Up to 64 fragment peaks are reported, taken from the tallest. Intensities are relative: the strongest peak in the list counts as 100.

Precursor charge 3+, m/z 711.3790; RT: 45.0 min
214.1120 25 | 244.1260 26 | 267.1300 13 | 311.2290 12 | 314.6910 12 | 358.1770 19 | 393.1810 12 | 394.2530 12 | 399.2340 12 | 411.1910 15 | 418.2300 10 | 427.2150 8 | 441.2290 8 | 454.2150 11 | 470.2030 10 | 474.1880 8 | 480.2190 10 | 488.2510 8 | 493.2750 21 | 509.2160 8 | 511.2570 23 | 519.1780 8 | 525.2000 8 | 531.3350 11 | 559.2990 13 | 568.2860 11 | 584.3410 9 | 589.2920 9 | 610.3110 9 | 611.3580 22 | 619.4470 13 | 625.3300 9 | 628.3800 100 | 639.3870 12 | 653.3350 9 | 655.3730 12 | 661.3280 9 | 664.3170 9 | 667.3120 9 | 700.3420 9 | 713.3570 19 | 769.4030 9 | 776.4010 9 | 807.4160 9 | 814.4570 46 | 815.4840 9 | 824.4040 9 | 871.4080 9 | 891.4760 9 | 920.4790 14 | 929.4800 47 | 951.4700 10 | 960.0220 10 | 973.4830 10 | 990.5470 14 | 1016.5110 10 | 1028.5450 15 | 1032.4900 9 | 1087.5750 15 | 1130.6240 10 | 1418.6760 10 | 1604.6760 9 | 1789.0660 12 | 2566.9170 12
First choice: VNPTVFFDIAVDGEPLGRVS (confidence 0.90)
Error: +9.5 ppm
Intensity explained: 43%
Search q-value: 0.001
Taxon: Homo sapiens
What each peak is:
* 214.1120 = b2
* 314.6910 = y6^2+
* 399.2340 = internal DIAV
* 418.2300 = y4
* 493.2750 = b5-H2O
* 531.3350 = y5
* 611.3580 = y6-NH3
* 628.3800 = y6
* 655.3730 = y13-H2O^2+
* 814.4570 = y8
* 920.4790 = b8
* 929.4800 = y9
* 951.4700 = y18-NH3^2+
* 960.0220 = y18^2+
* 1016.5110 = b9-NH3
* 1028.5450 = y10
* 1087.5750 = b10-NH3

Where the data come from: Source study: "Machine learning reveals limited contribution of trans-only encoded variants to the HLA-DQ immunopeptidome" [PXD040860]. The origin of the sample is Homo sapiens. Conditions of this sample: run type: fraction series; strain: IHW09023; material: HLA-homozygous B lymphoblastoid cells; medium: RPMI with 15% fetal bovine serum and sodium pyruvate; extract: HLA-DQ-bound peptides (SPVL3 antibody affinity eluate); fraction: RP-HPLC fraction 27. Which protease was used? None; the peptides were measured undigested. Spectrometer: TripleTOF 5600.